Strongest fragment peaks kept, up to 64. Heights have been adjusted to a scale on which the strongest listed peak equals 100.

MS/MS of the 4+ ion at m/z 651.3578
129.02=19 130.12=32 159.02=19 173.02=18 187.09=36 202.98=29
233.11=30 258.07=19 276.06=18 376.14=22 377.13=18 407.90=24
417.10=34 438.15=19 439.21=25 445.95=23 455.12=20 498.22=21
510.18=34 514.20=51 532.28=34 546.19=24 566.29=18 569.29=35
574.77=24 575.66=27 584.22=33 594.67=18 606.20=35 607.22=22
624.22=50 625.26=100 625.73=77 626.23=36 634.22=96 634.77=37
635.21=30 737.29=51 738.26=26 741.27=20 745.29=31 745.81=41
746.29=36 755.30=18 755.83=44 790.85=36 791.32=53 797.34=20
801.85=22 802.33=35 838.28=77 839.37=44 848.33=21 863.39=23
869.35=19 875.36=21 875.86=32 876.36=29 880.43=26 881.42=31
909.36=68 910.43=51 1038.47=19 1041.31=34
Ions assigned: 276.06 [y2], 439.21 [y3], 510.18 [y4], 624.22 [y5], 737.29 [y6], 838.28 [y7], 909.36 [y8], 880.43 [b8], 1038.47 [b10], 584.22 [b12++], 634.22 [b13++], 755.83 [b15++], 791.32 [b16++], 129.02 [y1-H2O], 258.07 [y2-H2O], 863.39 [b8-NH3], 574.77 [b12-H2O++], 455.12 [y8++ or b14-H2O+++], 738.26 [y6 iso1], 839.37 [y7 iso1]
Top hit: KGEKPQLVGTAGTIEALATINAYEK, firm, 99%
Modifications: none; Chemical formula: C115H192N30O38; Error: +0.3 ppm; Share of listed intensity explained: 36%; Protein: Ppx/GppA phosphatase (Tery_0231, Q119V5); Protein's organism: Trichodesmium erythraeum; Measured neutral mass: 2601.402 Da

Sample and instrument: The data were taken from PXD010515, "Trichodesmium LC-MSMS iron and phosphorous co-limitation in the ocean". Sample species: Trichodesmium erythraeum IMS101. Proteins extracted, embedded in polyacrylamide tube gel, reduced, alkylated, trypsin digested, peptides extracted; label-free LC-MS/MS on Orbitrap Fusion. Sample conditions: strain: IMS101. The protease used was trypsin. Acquisition instrument: Orbitrap Fusion. Fragment m/z values are accurate only to about 0.5.